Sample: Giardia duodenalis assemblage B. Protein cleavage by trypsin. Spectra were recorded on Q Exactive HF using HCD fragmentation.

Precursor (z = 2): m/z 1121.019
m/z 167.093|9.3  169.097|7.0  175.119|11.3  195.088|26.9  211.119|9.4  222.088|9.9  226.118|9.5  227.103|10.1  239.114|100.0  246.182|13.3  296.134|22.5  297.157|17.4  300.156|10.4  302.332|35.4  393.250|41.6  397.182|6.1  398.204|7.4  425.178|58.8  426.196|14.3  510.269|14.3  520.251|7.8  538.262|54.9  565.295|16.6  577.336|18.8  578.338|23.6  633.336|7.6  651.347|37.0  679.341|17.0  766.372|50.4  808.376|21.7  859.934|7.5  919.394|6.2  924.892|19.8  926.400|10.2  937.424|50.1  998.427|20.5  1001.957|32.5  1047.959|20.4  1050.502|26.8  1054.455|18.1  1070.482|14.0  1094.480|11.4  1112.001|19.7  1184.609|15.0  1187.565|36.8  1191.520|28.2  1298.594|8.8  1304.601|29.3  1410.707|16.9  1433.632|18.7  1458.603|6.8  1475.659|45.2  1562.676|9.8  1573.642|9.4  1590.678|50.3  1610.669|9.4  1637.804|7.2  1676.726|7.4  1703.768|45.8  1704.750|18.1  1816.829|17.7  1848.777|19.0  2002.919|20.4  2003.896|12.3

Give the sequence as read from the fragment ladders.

The precursor appears at m/z 1121.019 with charge 2+; its neutral mass is 2240.023 Da.

The y series goes from the C-terminus, and its starting value is water plus a proton (19.018):
y2 246.182: +227.164 = a gap consistent with K + V
y3 393.250: +147.068 = F
y5 565.295: +172.045 = a gap consistent with D + G
y6 679.341: +114.046 = N
y7 808.376: +129.035 = E
y8 937.424: +129.048 = E
y9 1050.502: +113.078 = L/I
y10 1187.565: +137.063 = H
y12 1475.659: +288.094 = a gap consistent with C(+57.02) + Q
y13 1590.678: +115.019 = D
y14 1703.768: +113.090 = L/I
y 2002.919: +299.151 = a gap consistent with L/I + W
Delta mass, final y ion to intact peptide (MH+): 238.11 = a gap consistent with H + T

b ions: N-terminus first, starting mass one proton (1.007):
b2 239.114: +238.107 = a gap consistent with H + T
b3 296.134: +57.020 = G
b4 425.178: +129.044 = E
b5 538.262: +113.084 = L/I
b6 651.347: +113.085 = L/I
b7 766.372: +115.025 = D
b8 926.400: +160.028 = C(+57.02)
b9 1054.455: +128.055 = Q
b10 1191.520: +137.065 = H
b11 1304.601: +113.081 = L/I
b12 1433.632: +129.031 = E
b13 1562.676: +129.044 = E
b14 1676.726: +114.050 = N
b16 1848.777: +172.051 = a gap consistent with D + G
MH+ - H2O - last b ion: 374.24 = a gap (residues unknown)

These singly charged ions give only part of the sequence: <gap 238.107>GELLDC(cam)QHLEEN<gap 172.051>F<gap 227.164>. Any L could be I.

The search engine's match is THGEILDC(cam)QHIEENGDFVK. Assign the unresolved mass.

TH weighs 238.107, for the gap of 238.107.
GD weighs 172.048, for the gap of 172.051.
VK weighs 227.163, for the gap of 227.164.
Peptide mass: 2240.017 Da (calculated).

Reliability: very high, 99%
Assigned peaks:
167.093,HG-CO internal
195.088,HG internal
211.119,a2
239.114,b2
246.182,y2
296.134,b3
300.156,GEI internal
393.250,y3
397.182,a4
425.178,b4
510.269,a5
520.251,b5-H2O
538.262,b5
565.295,y5
633.336,b6-H2O
651.347,b6
679.341,y6
766.372,b7
808.376,y7
924.892,b16^2
926.400,b8
937.424,y8
998.427,b17^2
1001.957,y17^2
1047.959,b18^2
1050.502,y9
1054.455,b9
1070.482,y18^2
1112.001,p-H2O^2
1187.565,y10
1191.520,b10
1298.594,y11-NH3
1304.601,b11
1433.632,b12
1475.659,y12
1562.676,b13
1573.642,y13-NH3
1590.678,y13
1676.726,b14
1703.768,y14
1816.829,y15
1848.777,b16
2002.919,y17